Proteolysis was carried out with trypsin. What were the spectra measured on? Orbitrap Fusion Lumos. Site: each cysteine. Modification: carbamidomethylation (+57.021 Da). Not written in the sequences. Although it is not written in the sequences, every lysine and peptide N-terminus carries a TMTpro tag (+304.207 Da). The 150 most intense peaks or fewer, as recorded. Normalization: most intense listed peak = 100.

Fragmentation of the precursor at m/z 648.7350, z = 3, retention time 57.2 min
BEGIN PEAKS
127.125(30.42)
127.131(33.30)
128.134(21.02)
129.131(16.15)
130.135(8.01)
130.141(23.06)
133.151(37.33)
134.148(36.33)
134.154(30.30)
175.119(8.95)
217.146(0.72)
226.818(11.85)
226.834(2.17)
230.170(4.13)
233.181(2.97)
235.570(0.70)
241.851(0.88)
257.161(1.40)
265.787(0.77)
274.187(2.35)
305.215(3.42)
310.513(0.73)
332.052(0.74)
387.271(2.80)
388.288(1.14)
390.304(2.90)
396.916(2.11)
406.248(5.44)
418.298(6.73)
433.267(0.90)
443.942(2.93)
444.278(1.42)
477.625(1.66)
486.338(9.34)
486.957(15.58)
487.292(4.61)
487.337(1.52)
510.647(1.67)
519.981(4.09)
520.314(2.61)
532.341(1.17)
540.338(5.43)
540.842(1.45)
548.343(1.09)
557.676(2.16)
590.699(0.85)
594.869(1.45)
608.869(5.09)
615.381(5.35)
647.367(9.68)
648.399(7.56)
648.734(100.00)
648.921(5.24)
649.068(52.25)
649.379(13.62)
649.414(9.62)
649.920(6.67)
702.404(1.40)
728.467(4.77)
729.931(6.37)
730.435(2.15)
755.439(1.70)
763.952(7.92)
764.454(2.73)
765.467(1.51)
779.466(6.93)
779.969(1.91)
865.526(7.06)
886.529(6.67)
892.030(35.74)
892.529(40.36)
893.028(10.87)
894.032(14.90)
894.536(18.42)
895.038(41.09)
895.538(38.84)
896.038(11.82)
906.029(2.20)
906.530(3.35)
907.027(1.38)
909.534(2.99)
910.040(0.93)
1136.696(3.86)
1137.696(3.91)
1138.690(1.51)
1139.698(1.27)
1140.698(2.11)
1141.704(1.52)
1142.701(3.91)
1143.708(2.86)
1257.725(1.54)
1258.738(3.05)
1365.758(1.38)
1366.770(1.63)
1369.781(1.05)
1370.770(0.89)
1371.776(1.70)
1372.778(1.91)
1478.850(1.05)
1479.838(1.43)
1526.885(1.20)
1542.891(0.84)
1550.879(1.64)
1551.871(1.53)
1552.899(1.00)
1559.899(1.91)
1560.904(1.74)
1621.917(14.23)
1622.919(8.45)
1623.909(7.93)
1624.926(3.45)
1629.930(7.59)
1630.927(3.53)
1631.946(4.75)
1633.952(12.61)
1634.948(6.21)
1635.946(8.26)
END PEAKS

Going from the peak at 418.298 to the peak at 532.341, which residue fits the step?
Subtraction gives 114.043, which matches the residue mass of asparagine (N) (114.043).

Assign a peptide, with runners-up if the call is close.
* INDKHIEVIVR (confidence 0.99)

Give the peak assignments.
648.734 (precursor^3) | 649.068 (precursor^3 isotope) | 133.151 (tag reporter) | 134.148 (tag reporter) | 127.131 (tag reporter) | 127.125 (tag reporter) | 134.154 (tag reporter) | 130.141 (tag reporter) | 128.134 (tag reporter) | 129.131 (tag reporter) | 486.338 (y4) | 175.119 (y1) | 130.135 (tag reporter) | 763.952 (y10^2) | 865.526 (y7) | 779.466 (b8^2) | 418.298 (b1) | 729.931 (b7^2) | 540.338 (b4^2) | 615.381 (y5) | 608.869 (b5^2) | 728.467 (y6) | 305.215 (whole tag) | 390.304 (a1) | 387.271 (y3) | 764.454 (y10^2 isotope) | 274.187 (y2) | 730.435 (b7^2 isotope) | 779.969 (b8^2 isotope) | 755.439 (y10-NH3^2) | 487.337 (y4 isotope) | 540.842 (b4^2 isotope) | 257.161 (y2-NH3) | 1526.885 (y10) | 532.341 (b2) | 433.267 (y7^2)

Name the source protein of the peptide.
DNA-directed RNA polymerase subunit beta' (rpoC, Q6MJ10), residues 1228 to 1238.

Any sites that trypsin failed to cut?
Yes, 1: after K4.